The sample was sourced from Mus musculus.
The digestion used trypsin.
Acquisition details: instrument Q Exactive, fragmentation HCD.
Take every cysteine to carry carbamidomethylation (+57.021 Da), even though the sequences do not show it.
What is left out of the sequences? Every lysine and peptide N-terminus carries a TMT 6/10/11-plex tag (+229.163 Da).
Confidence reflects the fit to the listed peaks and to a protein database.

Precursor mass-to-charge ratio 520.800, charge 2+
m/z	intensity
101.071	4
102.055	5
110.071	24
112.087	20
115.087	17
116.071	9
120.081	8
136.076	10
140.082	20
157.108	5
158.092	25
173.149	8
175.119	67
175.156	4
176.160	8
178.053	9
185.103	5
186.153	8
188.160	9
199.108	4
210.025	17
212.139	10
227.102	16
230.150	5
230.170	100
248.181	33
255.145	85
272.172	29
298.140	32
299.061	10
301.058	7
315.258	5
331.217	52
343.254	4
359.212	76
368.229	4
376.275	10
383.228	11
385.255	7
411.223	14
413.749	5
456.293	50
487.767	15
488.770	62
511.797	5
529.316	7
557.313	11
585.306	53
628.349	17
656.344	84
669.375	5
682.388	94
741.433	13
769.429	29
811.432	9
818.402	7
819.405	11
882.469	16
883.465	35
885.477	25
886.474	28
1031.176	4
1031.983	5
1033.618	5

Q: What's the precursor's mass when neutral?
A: 1039.585 Da, where the mass equals 2 times (m/z − 1.00728).

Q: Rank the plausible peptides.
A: {"EPEALPR": "99%"}

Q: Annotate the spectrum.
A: 230.17 cleaved tag | 682.39 y(6) | 255.15 y(2)-NH3 | 656.34 b(4) | 359.21 b(1) | 175.12 y(1) | 585.31 b(3) | 331.22 a(1) | 456.29 y(4) | 298.14 int. PEA | 272.17 y(2) | 769.43 b(5) | 158.09 y(1)-NH3 | 112.09 R-NH3 immonium | 628.35 a(4) | 227.10 int. PE | 411.22 int. PEAL | 741.43 a(5) | 557.31 a(3) | 385.26 y(3) | 157.11 y(1)-H2O | 102.06 E immonium | 511.80 prec-H2O++ | 368.23 y(3)-NH3 | 199.11 int. PE-CO

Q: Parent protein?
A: Protein Shroom3 (Shroom3, Q9QXN0), residues 1135 to 1141.

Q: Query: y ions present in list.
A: y1, y2, y3, y4 and y6.